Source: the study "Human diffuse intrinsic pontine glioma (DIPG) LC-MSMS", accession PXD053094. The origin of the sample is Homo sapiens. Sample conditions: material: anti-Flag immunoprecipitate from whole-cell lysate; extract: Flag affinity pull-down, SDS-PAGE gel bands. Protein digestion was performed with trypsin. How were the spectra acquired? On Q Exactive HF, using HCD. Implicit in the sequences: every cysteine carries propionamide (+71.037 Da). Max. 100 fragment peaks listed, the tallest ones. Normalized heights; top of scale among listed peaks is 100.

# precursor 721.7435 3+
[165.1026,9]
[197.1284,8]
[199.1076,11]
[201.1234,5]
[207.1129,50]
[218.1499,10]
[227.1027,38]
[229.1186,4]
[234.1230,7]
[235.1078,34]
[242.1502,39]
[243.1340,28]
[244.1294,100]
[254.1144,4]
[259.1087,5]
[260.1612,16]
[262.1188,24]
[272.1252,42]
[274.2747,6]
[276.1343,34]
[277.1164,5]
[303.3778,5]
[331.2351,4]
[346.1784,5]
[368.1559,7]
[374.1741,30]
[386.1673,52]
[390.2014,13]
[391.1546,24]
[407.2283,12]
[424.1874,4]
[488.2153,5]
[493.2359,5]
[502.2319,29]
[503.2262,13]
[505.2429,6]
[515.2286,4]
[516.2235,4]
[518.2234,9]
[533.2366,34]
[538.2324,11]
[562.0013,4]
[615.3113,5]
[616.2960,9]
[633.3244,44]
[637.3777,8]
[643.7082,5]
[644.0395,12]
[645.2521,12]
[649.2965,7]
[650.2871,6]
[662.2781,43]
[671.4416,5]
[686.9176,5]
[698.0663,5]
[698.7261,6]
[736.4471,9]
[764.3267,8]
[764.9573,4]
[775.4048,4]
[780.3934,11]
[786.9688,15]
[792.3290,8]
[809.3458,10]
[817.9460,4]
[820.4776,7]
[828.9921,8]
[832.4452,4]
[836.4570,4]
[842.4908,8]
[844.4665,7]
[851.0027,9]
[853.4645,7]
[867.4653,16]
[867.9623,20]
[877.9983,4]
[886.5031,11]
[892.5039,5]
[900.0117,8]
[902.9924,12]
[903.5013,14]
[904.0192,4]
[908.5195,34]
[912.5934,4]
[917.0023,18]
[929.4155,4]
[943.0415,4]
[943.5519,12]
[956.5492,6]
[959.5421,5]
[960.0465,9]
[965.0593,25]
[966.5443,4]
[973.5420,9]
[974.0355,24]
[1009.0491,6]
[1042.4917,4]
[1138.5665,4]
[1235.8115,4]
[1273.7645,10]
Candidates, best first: unassigned
Precursor neutral mass: 2162.209 Da